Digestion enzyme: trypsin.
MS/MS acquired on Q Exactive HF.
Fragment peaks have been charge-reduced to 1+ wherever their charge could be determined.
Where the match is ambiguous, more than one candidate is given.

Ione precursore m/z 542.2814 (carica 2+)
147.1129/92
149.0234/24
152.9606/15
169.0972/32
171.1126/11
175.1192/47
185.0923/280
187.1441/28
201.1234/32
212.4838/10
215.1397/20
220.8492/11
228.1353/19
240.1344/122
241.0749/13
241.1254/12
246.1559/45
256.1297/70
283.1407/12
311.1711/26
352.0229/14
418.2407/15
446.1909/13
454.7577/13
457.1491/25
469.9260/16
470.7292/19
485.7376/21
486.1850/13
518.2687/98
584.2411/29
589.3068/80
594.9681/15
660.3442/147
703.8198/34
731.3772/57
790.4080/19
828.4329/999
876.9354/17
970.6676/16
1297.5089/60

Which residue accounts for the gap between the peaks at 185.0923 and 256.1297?
Gap 71.0374: alanine (A), residue mass 71.0371.

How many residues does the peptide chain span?
13 residues in total.

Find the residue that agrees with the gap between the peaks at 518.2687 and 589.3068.
Observed difference: 71.0381. Matching residue: alanine (A). Residue mass: 71.0371.

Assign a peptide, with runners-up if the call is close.
(ac)-AAAPAAAGAGASR (99%)

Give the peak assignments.
175.1192 [y1] | 518.2687 [y6] | 589.3068 [y7] | 660.3442 [y8] | 731.3772 [y9] | 828.4329 [y10] | 185.0923 [b2] | 256.1297 [b3] | 228.1353 [a3] | 169.0972 [int AP] | 240.1344 [int AAP] | 311.1711 [int AAPA]

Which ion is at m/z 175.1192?
mz=175.1192; ion=y1; description=the last residue (R), charge 1+

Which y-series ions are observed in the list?
y1, y6, y7, y8, y9 and y10.